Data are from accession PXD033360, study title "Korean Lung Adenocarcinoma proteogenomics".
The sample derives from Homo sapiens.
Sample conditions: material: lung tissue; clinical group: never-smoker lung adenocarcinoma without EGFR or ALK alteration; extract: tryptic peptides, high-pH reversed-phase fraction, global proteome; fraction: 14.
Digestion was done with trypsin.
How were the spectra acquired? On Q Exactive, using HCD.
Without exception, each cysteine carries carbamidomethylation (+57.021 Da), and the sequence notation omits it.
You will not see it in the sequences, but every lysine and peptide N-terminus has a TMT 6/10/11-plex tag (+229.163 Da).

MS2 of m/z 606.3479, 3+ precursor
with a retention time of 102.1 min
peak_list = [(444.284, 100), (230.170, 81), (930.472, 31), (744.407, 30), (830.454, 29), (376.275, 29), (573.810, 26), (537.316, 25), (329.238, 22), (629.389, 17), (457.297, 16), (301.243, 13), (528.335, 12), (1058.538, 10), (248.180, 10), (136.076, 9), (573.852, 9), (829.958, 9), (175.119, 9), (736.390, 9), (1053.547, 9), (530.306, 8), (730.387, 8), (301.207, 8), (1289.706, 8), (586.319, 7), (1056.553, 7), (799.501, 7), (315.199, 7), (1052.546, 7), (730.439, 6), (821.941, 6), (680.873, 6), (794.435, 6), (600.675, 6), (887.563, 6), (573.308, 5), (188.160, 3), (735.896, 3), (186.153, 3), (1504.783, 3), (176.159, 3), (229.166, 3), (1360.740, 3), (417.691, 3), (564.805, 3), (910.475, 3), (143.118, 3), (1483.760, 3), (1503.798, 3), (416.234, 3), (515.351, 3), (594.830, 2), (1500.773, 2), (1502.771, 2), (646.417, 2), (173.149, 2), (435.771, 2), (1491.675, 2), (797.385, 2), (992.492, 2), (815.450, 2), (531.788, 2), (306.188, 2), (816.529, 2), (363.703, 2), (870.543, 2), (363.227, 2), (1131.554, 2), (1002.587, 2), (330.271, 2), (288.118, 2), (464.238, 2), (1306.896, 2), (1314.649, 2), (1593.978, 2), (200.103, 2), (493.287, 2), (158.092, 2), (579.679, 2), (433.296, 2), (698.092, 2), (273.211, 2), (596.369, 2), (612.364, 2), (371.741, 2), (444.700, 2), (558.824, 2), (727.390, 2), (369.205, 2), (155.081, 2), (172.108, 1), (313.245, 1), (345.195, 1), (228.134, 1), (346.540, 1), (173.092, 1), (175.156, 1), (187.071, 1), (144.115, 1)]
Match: VQATDADAGLNRK
Confidence: near certain, 99%
Mods: only the fixed ones
Chemical formula: C71[13C]8H135N21[15N]2O25
Precursor error: +0.6 ppm
Matched intensity: 64%
Source protein: Protocadherin Fat 1 (FAT1, Q14517)
Location: 3147-3159
Protein's organism: Homo sapiens
Precursor neutral mass: 1816.022 Da
Labelled peaks: [(376.275, "y1"), (646.417, "y3"), (816.529, "y5"), (887.563, "y6"), (444.284, "y6^2"), (1002.587, "y7"), (537.316, "y8^2"), (594.830, "y9^2"), (1289.706, "y10"), (1360.740, "y11"), (680.873, "y11^2"), (329.238, "b1"), (457.297, "b2"), (528.335, "b3"), (629.389, "b4"), (744.407, "b5"), (815.450, "b6"), (930.472, "b7"), (1058.538, "b9"), (515.351, "y2-NH3"), (315.199, "y3-NH3^2"), (371.741, "y4-NH3^2"), (799.501, "y5-NH3"), (870.543, "y6-NH3"), (435.771, "y6-NH3^2"), (493.287, "y7-NH3^2"), (586.319, "y9-NH3^2"), (735.896, "y12-H2O^2"), (736.390, "y12-NH3^2"), (727.390, "b5-NH3"), (301.243, "a1"), (600.675, "prec-NH3^3"), (155.081, "internal AT-H2O"), (172.108, "internal QA-CO"), (173.092, "internal AT"), (187.071, "internal DA"), (200.103, "internal QA"), (228.134, "internal LN"), (288.118, "internal ATD"), (230.170, "cleaved tag")]